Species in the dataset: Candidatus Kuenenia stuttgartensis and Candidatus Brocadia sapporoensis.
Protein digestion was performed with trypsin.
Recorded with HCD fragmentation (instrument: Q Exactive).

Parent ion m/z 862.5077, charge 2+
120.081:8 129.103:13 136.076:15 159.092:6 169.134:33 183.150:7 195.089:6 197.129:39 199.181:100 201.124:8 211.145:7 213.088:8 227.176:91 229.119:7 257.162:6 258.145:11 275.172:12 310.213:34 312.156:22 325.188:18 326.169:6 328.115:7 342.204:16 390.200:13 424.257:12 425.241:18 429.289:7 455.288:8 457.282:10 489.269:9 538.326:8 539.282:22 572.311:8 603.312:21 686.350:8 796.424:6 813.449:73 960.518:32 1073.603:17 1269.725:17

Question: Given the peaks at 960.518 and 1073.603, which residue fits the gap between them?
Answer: Observed difference: 113.085. Matching residue: leucine or isoleucine (L/I). Residue mass: 113.084.

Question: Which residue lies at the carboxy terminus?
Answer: Lysine, written K.

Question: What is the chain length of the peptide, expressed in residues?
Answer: 15 amino acid residues.

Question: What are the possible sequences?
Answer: ILIDPVLFPINVDQK
ID confidence: 99%
Close rivals: none found

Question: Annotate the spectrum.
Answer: 199.181 a2, 227.176 b2, 813.449 y7, 197.129 internal-PV, 310.213 internal-PVL, 169.134 internal-PV-CO, 960.518 y8, 312.156 internal-DPV, 539.282 internal-PINVD, 603.312 y5, 325.188 internal-PIN, 425.241 internal-IDPV, 1073.603 y9, 1269.725 y11, 342.204 internal-LID, 390.200 y3, 129.103 y1-H2O, 275.172 y2, 424.257 internal-PINV, 258.145 y2-NH3, 457.282 internal-PVLF, 489.269 y4, 201.124 internal-ID-CO, 213.088 internal-DP, 455.288 b4, 120.081 immonium F, 229.119 internal-ID, 183.150 internal-PI-CO, 211.145 internal-PI, 326.169 internal-IDP, 796.424 y7-NH3, 257.162 y2-H2O